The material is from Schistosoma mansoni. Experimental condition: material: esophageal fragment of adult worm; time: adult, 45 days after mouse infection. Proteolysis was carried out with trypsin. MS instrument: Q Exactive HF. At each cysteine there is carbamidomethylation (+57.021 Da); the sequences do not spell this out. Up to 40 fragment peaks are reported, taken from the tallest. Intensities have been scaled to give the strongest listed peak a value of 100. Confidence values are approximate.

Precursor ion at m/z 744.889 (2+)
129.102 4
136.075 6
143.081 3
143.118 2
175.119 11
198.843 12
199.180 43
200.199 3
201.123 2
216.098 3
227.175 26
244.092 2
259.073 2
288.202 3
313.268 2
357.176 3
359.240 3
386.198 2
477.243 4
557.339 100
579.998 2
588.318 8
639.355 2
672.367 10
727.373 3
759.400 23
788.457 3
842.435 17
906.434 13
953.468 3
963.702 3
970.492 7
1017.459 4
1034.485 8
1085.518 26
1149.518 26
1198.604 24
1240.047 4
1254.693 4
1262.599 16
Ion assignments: 175.12 y1, 288.20 y2, 359.24 y3, 557.34 y5, 672.37 y6, 759.40 y7, 906.43 y8, 1034.49 y9, 1149.52 y10, 1262.60 y11, 227.18 b2, 842.44 y8-CH4SO, 970.49 y9-CH4SO, 1017.46 y9-NH3, 1085.52 y10-CH4SO, 1198.60 y11-CH4SO, 199.18 a2, 216.10 int. DQ-CO, 244.09 int. DQ, 357.18 int. LDQ
Candidate peptides:
1. LILDQM[Oxidation]SDPTALR [99%]
Modifications: oxidation on M6
Formula: C63H109N17O22S
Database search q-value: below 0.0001
Residues the ladder does not order: P9-T10